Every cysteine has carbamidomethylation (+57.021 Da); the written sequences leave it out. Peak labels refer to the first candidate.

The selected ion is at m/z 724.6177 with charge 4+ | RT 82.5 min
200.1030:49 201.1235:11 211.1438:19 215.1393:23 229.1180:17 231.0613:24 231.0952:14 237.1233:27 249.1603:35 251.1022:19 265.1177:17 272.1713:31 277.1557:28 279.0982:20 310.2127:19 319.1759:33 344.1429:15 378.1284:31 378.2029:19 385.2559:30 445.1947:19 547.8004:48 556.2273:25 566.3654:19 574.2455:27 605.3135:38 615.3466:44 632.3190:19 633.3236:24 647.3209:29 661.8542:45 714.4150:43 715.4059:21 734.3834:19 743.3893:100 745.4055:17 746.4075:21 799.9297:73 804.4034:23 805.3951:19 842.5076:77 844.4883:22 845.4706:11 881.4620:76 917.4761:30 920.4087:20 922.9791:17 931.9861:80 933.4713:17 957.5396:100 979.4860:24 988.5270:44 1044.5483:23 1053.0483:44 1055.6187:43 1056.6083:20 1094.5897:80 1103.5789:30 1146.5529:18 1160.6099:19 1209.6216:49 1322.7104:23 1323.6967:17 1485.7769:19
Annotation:
* 200.10 = b3
* 201.12 = VT internal
* 211.14 = LP internal
* 215.14 = LT internal
* 229.12 = DL internal
* 231.06 = DD internal
* 231.10 = TE internal
* 237.12 = TY-CO internal
* 249.16 = YL-CO internal
* 265.12 = TY internal
* 272.17 = y2
* 277.16 = YL internal
* 344.14 = DDL internal
* 378.13 = FDD internal
* 378.20 = LTY internal
* 385.26 = y3
* 445.19 = DDLT internal
* 547.80 = y9(2+)
* 605.31 = y10(2+)
* 615.35 = y5
* 661.85 = y11(2+)
* 714.42 = y6
* 734.38 = y12-H2O(2+)
* 743.39 = y12(2+)
* 799.93 = y13(2+)
* 842.51 = y7
* 881.46 = y14(2+)
* 922.98 = y15-H2O(2+)
* 931.99 = y15(2+)
* 957.54 = y8
* 988.53 = y16(2+)
* 1053.05 = y17(2+)
* 1094.59 = y9
* 1103.58 = y18(2+)
* 1209.62 = y10
* 1322.71 = y11
* 1485.78 = y12
Sequence: AGAFDDLTELTYLYLDHN(deam)KVTELPR
P(correct): 98%
Other possibilities: -
Modified residues: deamidation on N18 | Elemental formula: C131H199N31O43 | Calculated mass: 2894.4338 Da | Mass error: +2.7 ppm | Share of listed intensity explained: 71% | Bond coverage: 17 of 24 | Species: Homo sapiens | Observed mass: 2894.442 Da | Order taken from the database: A1-A3, F4-L7, T21-E22, P24-R25

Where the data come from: The sample under study is from Homo sapiens. Sample conditions: material: aortic valve leaflet; extract: 4 M guanidine hydrochloride extract (core matrisome), deglycosylated. Proteins were cut into peptides with trypsin. MS/MS on Q Exactive HF, fragmentation by HCD.